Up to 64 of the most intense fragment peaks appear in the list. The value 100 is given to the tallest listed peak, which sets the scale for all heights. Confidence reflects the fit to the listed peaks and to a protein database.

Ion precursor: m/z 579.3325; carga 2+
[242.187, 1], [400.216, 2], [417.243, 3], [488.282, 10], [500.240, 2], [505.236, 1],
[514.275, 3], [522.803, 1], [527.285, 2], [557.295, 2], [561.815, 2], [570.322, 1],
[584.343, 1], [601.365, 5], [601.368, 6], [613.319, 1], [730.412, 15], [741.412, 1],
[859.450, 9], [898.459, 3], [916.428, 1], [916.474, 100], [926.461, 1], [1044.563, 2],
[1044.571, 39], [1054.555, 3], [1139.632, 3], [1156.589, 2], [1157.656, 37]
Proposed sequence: LKGEELALER
Confidence: 99%
Modifications: none
Monoisotopic mass: 1156.6452 Da
Error: +4.5 ppm
Intensity explained: 89%
Cleavages seen: 7 of 9
From protein: dTDP-4-dehydrorhamnose reductase (rfbD, A0A3M7LDA4)
Taxon: Chryseobacterium nematophagum
Order not shown by the fragments: L8-R10
Assigned peaks: {"417.243": "y3", "488.282": "y4", "601.368": "y5", "730.412": "y6", "859.450": "y7", "916.474": "y8", "1044.571": "y9", "242.187": "b2", "557.295": "b5", "741.412": "b7", "400.216": "y3-NH3", "584.343": "y5-NH3", "898.459": "y8-H2O", "514.275": "y9-NH3++", "570.322": "precursor-H2O++", "1157.656": "precursor"}

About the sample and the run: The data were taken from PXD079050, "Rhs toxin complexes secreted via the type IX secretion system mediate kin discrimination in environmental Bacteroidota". The sample was taken from Chryseobacterium nematophagum. Conditions of this sample: material: culture supernatant (secreted proteins); genotype: wild type; time: overnight culture; extract: TCA precipitation. Proteolysis: trypsin. The experiment used timsTOF HT as its mass spectrometer.